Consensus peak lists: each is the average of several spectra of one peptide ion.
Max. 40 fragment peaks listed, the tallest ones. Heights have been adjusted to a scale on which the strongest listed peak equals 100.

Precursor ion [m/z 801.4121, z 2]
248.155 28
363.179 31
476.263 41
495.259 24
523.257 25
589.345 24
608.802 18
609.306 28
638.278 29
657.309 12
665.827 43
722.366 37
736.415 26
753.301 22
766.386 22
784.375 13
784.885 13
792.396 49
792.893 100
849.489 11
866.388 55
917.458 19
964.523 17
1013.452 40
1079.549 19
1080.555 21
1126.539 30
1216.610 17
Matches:
1. ASLNHDDIFILDTK, probability 99%
Elemental formula: C71H112N18O24; Intensity explained: 88%
Peaks accounted for: precursor-NH3^2 792.89 | b8 866.39 | precursor-H2O^2 792.40 | y11^2 665.83 | y4 476.26 | b9 1013.45 | y12^2 722.37 | y3 363.18 | b10 1126.54 | b6 638.28 | y2 248.16 | y6 736.42 | b5 523.26 | a5 495.26 | y5 589.35 | b7 753.30 | y9 iso1 1080.56 | y9 1079.55 | y10^2 608.80 | y8 964.52 | y10 1216.61 | y11-NH3^2 657.31 | y7 849.49

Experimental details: The sample originates from Zea mays. Spectra were acquired by CID fragmentation.